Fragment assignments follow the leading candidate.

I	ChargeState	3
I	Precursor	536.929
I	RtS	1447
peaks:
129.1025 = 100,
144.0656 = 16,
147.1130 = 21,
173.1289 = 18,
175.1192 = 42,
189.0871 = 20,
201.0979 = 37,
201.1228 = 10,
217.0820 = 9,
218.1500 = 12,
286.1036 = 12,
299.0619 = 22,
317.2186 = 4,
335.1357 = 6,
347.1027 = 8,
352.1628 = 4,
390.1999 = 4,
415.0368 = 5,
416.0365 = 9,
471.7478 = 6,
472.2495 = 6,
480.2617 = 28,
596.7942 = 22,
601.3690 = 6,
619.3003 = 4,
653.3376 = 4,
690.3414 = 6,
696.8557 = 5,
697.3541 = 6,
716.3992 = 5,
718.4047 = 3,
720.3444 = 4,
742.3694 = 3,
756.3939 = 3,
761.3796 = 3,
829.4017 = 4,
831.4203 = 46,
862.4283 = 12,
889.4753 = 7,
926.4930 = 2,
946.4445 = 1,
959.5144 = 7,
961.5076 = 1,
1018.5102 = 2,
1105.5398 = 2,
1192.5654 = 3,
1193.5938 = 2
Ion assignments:
m/z 129.1025: y1-H2O
m/z 596.7942: y11++
m/z 147.1130: y1
m/z 189.0871: a2
m/z 286.1036: b3-H2O
m/z 217.0820: b2
m/z 889.4753: y8
m/z 697.3541: y13++ iso1
m/z 472.2495: y4-NH3
m/z 696.8557: y13++
m/z 653.3376: y12++
m/z 390.1999: y3
m/z 1192.5654: y11
m/z 718.4047: y6
m/z 1105.5398: y10
m/z 1018.5102: y9
Likeliest peptide: DTSLSSEGNTKVNEK
Chance of being right: 0.99
Elemental formula: C64H109N19O29
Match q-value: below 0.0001
From protein: Transcription factor 20 (Tcf20, Q9EPQ8)
Protein positions: 617-631
Neutral mass: 1607.765 Da
Order taken from the database: D1-T2, G8-N9, T10-V12, N13-E14
Looks chimeric with: IKDDNGLVAK, charge 2, m/z 536.80; its peaks: y2 218.1500, y3 317.2186, y6 601.3690, y7 716.3992, b7 756.3939, y8 831.4203, b9 926.4930, y9 959.5144

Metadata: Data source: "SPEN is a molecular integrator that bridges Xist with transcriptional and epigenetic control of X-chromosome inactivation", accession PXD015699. This one is from Mus musculus. Experimental condition: material: nuclear extract; extract: GFP-trap immunoprecipitate. The sample was digested using trypsin. Fragmentation: HCD; instrument: Q Exactive HF-X.